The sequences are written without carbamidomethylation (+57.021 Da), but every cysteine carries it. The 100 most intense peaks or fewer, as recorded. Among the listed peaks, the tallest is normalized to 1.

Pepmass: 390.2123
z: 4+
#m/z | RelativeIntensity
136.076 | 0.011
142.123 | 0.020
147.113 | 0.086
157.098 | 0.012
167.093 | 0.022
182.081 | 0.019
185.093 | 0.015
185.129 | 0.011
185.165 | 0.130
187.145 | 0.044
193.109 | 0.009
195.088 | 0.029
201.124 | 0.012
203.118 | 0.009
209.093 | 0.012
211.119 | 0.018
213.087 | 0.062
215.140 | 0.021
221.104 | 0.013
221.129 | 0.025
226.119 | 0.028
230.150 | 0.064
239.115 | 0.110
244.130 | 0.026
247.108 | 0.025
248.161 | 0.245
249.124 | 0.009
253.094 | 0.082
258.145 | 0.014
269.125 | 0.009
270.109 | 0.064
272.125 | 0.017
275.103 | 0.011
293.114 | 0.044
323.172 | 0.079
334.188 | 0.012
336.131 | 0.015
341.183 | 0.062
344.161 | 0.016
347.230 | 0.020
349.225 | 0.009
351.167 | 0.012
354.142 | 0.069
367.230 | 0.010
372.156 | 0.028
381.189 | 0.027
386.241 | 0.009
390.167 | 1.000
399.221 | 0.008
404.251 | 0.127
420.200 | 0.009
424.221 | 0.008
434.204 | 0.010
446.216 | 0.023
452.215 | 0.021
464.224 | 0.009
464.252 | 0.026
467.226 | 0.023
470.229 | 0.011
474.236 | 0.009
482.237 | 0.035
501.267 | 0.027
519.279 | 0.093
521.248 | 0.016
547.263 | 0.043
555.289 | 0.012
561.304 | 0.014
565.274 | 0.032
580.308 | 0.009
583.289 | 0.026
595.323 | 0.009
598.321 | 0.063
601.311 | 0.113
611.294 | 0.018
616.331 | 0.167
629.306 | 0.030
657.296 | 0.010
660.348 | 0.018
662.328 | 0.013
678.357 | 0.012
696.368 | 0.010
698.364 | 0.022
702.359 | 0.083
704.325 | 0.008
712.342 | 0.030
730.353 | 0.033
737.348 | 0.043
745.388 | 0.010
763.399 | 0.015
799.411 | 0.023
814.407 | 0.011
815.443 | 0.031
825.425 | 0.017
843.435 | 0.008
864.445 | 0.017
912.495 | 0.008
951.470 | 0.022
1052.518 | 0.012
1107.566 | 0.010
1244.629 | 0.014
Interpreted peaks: y1 at 147.113, y2 at 248.161, y3 at 347.230, y4 at 404.251, y5 at 519.279, y6 at 616.331, y7 at 763.399, y8 at 864.445, y10 at 1107.566, y11 at 1244.629, y2-H2O at 230.150, y4-H2O at 386.241, y5-H2O at 501.267, y6-H2O at 598.321, y7-H2O at 745.388, a2 at 185.165, internal GVT at 258.145, internal PDG at 270.109, internal DGV at 272.125, internal THD-H2O at 336.131, internal THD at 354.142, internal HDK at 381.189, internal ITHD at 467.226, internal PDGVT at 470.229, internal THDK at 482.237
ID: VITHDKTFPDGVTK (confidence 99%)
Mods: none; Calculated monoisotopic mass: 1556.8199 Da; Precursor mass error: +0.2 ppm; Backbone bonds with an ion: 10 of 13; Protein: Small ribosomal subunit protein eS6 (rps-6, Q9NEN6); Residues: 157-170; Taxon: Caenorhabditis elegans; Observed mass: 1556.820 Da

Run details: Sample species: Caenorhabditis elegans. Experimental condition: strain: syp-4::ha(ie29); gfp::cosa-1(meIs8); genotype: HA-tagged SYP-4, GFP-tagged COSA-1; material: meiotic nuclei from germline; time: young adult (48 hours after L1); medium: peptone-enriched nematode growth medium with E. coli OP50; treatment: bait: anti-HA antibody (SYP-4::HA); extract: anti-HA immunoprecipitation, in-gel digestion. The digesting enzyme was chymotrypsin.